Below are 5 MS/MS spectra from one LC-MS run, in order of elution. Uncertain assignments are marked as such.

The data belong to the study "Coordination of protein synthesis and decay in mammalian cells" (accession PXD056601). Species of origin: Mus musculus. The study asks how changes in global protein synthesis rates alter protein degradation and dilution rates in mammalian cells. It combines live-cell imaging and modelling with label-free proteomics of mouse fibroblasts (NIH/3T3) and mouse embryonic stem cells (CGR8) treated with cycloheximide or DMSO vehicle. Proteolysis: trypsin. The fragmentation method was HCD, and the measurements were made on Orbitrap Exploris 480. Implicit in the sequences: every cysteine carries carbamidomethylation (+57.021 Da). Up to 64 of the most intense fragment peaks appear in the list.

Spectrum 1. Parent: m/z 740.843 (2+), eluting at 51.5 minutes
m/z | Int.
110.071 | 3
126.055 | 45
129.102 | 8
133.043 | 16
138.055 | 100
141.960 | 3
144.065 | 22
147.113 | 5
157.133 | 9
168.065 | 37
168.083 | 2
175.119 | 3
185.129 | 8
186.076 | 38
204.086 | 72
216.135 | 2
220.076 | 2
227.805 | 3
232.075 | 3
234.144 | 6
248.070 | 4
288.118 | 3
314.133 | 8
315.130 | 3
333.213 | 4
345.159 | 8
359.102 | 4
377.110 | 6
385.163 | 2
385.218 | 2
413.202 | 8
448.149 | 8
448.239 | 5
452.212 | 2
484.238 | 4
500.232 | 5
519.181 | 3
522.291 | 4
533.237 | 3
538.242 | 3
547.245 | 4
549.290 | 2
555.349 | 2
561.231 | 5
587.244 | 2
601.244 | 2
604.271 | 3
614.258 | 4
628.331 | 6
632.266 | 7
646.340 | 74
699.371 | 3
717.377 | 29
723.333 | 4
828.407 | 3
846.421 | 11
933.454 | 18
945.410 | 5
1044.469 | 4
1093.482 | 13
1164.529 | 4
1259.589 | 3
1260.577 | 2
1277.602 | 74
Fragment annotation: 138.055 HexNAc fragment, 1277.602 Y0, 646.340 y6, 204.086 HexNAc, 186.076 HexNAc-H2O, 168.065 HexNAc-2H2O, 717.377 y7, 144.065 HexNAc fragment, 933.454 y9, 133.043 imm(C(cam)), 1093.482 y10, 846.421 y8, 157.133 a2, 448.149 int ACSE, 413.202 int PTDV, 345.159 b3, 185.129 b2, 314.133 int PTD, 129.102 y1-H2O, 632.266 b6, 234.144 y2, 377.110 int CSE, 628.331 y6-H2O, 448.239 y4, 147.113 y1, 500.232 int PTDVS, 561.231 b5, 248.070 int CS, 359.102 int CSE-H2O, 333.213 y3, 547.245 y10 2+, 1164.529 y11, 614.258 b6-H2O, 1044.469 b10, 699.371 y7-H2O, 538.242 y10-H2O 2+, 828.407 y8-H2O, 232.075 int AC, 288.118 int SEA, 533.237 a5, 220.076 int CS-CO, 549.290 y5, 216.135 y2-H2O
Best candidate: LACSEAPTDVSK with O-linked sugar of composition HexNAc1 (+203.079 Da); the site is not settled 90%

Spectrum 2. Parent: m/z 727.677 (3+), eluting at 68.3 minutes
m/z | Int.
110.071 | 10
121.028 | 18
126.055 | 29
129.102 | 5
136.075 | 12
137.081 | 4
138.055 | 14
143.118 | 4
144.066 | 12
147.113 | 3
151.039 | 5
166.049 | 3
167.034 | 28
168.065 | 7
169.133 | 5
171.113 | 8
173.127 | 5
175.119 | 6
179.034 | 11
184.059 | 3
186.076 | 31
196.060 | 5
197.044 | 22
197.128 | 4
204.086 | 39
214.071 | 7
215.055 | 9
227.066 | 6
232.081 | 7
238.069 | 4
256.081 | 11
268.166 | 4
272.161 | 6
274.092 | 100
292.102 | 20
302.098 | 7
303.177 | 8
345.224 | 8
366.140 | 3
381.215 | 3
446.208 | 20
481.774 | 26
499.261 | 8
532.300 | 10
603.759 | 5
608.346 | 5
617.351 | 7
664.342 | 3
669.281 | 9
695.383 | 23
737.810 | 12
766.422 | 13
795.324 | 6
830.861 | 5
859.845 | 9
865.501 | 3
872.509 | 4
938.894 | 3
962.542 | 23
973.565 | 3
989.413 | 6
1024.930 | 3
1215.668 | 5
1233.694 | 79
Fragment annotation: 274.092 NeuAc-H2O, 1233.694 Y0, 204.086 HexNAc, 186.076 HexNAc-H2O, 481.774 y9 2+, 962.542 y9, 695.383 y6, 292.102 NeuAc, 138.055 HexNAc fragment, 766.422 y7, 144.066 HexNAc fragment, 110.071 imm(H), 532.300 y10 2+, 499.261 y4, 171.113 b2, 168.065 HexNAc-2H2O, 617.351 Y0 2+, 272.161 b3, 169.133 int PV-CO, 129.102 y1-H2O, 143.118 a2, 197.128 int PV, 268.166 int PVA, 872.509 b9, 147.113 y1, 366.140 HexHexNAc
Best candidate: GLTPVAPVHTNK and O-linked sugar of composition HexNAc1Hex1NeuAc2 (+947.323 Da), position not fixed by the fragments 90%

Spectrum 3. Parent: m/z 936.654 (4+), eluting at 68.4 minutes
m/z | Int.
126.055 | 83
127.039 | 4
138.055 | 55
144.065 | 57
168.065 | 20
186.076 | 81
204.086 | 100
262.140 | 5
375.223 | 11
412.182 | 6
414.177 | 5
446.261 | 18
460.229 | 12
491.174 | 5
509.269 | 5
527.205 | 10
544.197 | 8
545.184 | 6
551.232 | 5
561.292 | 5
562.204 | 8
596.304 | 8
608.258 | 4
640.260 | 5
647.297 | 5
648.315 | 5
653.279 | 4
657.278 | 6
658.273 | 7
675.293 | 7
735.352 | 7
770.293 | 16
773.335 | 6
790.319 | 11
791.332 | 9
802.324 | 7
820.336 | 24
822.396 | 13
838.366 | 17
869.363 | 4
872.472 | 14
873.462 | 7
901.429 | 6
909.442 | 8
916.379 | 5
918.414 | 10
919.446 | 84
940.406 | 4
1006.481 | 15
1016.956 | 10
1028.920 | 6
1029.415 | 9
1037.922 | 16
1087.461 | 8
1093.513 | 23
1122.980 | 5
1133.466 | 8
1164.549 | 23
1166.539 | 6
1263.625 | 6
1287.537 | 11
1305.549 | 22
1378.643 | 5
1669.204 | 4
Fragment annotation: none
Best candidate: no confident match

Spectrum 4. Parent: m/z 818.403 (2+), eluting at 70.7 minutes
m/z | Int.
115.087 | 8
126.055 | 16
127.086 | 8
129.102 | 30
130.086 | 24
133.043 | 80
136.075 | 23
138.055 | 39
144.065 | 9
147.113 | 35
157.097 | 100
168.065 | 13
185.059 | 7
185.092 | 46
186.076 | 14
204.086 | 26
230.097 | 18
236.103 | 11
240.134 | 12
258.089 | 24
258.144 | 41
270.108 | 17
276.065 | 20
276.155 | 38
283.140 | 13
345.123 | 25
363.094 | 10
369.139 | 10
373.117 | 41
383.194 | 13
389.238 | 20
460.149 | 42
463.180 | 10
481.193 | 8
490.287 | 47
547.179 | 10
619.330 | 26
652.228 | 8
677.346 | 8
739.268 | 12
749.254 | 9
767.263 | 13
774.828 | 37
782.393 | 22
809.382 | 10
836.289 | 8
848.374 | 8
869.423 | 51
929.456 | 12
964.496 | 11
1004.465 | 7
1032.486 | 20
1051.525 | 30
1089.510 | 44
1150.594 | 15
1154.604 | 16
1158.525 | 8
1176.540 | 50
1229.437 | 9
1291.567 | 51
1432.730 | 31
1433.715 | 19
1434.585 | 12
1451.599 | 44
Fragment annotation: none
Best candidate: unknown

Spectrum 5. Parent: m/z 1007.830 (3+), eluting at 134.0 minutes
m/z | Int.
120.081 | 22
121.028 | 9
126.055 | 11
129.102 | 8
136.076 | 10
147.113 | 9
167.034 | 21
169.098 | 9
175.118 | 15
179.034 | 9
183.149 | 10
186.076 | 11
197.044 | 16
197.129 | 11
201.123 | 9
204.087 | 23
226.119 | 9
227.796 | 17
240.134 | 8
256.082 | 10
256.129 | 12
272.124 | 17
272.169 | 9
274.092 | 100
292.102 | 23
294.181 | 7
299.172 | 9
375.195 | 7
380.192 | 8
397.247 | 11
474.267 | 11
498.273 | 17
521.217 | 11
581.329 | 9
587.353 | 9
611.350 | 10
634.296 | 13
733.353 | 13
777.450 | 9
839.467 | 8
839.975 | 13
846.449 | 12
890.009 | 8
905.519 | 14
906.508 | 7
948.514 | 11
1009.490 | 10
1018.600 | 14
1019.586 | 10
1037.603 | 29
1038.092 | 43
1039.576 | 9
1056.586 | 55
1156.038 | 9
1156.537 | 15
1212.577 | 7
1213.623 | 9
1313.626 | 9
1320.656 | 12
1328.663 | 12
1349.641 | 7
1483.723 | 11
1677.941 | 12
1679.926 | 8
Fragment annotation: 274.092 NeuAc-H2O, 1056.586 y9, 1037.603 Y0 2+, 292.102 NeuAc, 204.087 HexNAc, 175.118 y1, 1018.600 b10, 905.519 b9, 634.296 y5, 839.975 y15 2+ M+1, 733.353 y6, 1677.941 y15, 846.449 y7, 397.247 b4, 186.076 HexNAc-H2O, 521.217 y4, 197.129 b2, 201.123 int VT, 581.329 b6, 777.450 b8, 1039.576 y9-NH3, 839.467 y15 2+, 890.009 y16 2+
Best candidate: VPVTPSPVQIPILVIACDR and O-linked sugar of composition HexNAc1Hex1NeuAc2 (+947.323 Da), position not fixed by the fragments 90%